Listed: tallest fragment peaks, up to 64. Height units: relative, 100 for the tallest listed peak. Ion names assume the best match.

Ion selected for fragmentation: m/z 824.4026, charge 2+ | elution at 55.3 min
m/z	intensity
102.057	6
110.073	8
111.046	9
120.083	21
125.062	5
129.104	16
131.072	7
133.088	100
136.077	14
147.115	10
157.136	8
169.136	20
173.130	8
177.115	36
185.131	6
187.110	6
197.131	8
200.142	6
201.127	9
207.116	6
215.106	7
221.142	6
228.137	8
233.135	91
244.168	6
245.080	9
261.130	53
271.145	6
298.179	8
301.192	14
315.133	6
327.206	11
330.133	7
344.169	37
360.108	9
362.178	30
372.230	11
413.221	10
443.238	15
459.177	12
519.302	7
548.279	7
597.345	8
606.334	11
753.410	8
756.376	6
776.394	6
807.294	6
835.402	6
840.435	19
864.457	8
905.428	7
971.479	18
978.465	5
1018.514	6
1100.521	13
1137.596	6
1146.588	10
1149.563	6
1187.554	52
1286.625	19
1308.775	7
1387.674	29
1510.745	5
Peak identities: 102.057: immonium E | 120.083: immonium F | 129.104: y1-H2O | 147.115: y1 | 173.130: internal-TV-CO | 187.110: internal-VS | 197.131: b2-CH4SO | 201.127: internal-TV | 233.135: a2 | 244.168: y2 | 261.130: b2 | 298.179: b3-CH4SO | 301.192: y3 | 344.169: b3-H2O | 362.178: b3 | 372.230: y4 | 443.238: b4-H2O | 519.302: y5 | 548.279: b5 | 606.334: y6 | 840.435: y8 | 971.479: y9 | 1100.521: y10 | 1187.554: y11 | 1286.625: y12 | 1387.674: y13
Match: M[Oxidation]ITVSEMSFSFAGPK
Confidence: 0.99
Modified residues: oxidation on M1
Mass error: +13.5 ppm
Matched intensity: 56%
Bonds covered: 12 of 14
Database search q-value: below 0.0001
Neutral mass: 1646.791 Da
Order taken from the database: M1-I2, S8-F9

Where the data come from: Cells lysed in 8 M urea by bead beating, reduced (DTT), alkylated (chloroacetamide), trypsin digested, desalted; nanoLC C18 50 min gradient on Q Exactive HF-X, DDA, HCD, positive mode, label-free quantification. Proteolytic enzyme: trypsin. Mass spectrometer Q Exactive HF-X, fragmentation HCD.